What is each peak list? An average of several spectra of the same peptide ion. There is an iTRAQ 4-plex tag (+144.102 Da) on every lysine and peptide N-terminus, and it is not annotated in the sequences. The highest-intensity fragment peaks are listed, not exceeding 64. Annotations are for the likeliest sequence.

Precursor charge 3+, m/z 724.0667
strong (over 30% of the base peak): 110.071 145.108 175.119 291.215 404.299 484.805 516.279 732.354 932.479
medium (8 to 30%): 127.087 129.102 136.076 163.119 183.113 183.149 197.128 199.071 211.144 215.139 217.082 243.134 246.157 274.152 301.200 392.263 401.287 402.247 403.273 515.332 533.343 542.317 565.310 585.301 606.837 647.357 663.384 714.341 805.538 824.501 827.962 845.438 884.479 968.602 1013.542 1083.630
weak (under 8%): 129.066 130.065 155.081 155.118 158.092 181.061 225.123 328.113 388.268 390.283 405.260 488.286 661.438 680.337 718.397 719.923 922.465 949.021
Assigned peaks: y1 = 291.215, y2 = 404.299, y3 = 533.343, y4 = 805.538, y4^2 = 403.273, y5 = 968.602, y5^2 = 484.805, y6 = 1083.630, y6^2 = 542.317, y7^2 = 606.837, y8^2 = 663.384, y9^2 = 719.923, y11^2 = 827.962, y13^2 = 949.021, b1 = 274.152, b3 = 516.279, b5 = 732.354, b6 = 845.438, y3-H2O = 515.332, b4-H2O = 585.301, b5-H2O = 714.341, a1 = 246.157, a3 = 488.286, p-NH3^3 = 718.397, internal ES-H2O = 199.071, internal LE-CO = 215.139, internal ES = 217.082, internal LE-H2O = 225.123, internal LE = 243.134, internal KE = 402.247, internal YKE = 565.310, internal EDYK = 680.337, immonium Y = 136.076, intact tag = 145.108
Top candidate: ELESEILEDYKELK
Probability: 99%
Modified residues: only the fixed ones
Elemental formula: C89[13C]9H160N19[15N]3O32
Calculated monoisotopic mass: 2169.1782 Da
Intensity explained: 65%
Bonds covered: 11 of 13

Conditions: The sample was sourced from Plasmodium falciparum. Fragmentation type: HCD.